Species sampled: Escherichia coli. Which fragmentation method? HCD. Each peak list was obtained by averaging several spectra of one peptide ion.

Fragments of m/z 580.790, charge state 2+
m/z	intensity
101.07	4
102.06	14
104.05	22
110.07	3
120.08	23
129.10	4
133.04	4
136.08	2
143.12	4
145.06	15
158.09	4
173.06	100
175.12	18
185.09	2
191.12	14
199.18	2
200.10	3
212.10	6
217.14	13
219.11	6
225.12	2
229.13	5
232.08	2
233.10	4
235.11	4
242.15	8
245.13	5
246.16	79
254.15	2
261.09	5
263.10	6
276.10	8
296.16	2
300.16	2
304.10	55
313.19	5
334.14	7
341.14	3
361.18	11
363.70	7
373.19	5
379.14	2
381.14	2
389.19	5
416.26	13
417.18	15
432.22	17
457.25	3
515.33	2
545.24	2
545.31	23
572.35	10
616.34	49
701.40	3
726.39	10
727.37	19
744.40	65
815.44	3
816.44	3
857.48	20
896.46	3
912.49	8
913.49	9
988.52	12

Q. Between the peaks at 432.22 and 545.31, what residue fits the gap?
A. The gap comes to 113.09. The residue that fits is leucine or isoleucine (L/I), residue mass 113.08.

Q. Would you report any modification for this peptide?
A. Yes, the following: carbamylation on the N-terminus.

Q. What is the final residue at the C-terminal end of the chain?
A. Arginine, written R.

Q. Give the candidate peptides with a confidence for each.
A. [Carbamyl]-EMIQALADAR
Confidence in the match: 0.99

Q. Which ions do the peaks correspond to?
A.
- 175.12: y(1) +R
- 246.16: y(2) +A
- 361.18: y(3) +D
- 432.22: y(4) +A
- 545.31: y(5) +L
- 616.34: y(6) +A
- 744.40: y(7) +Q
- 857.48: y(8) +I
- 988.52: y(9) +M
- 173.06: b(1) +[Carbamyl]-E
- 304.10: b(2) +M
- 417.18: b(3) +I
- 545.24: b(4) +Q
- 158.09: y(1)-NH3
- 229.13: y(2)-NH3
- 726.39: y(7)-H2O
- 727.37: y(7)-NH3
- 363.70: y(7)-H2O^2
- 145.06: a(1)
- 276.10: a(2)
- 389.19: a(3)
- 200.10: QA internal
- 217.14: MI-CO internal
- 242.15: IQ internal
- 245.13: MI internal
- 300.16: LAD internal
- 313.19: IQA internal
- 373.19: MIQ internal
- 101.07: immonium Q
- 102.06: immonium E
- 104.05: immonium M

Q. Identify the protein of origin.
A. 1,4-dihydroxy-2-naphthoyl-CoA synthase (menB, P0ABU0), residues 55 to 64.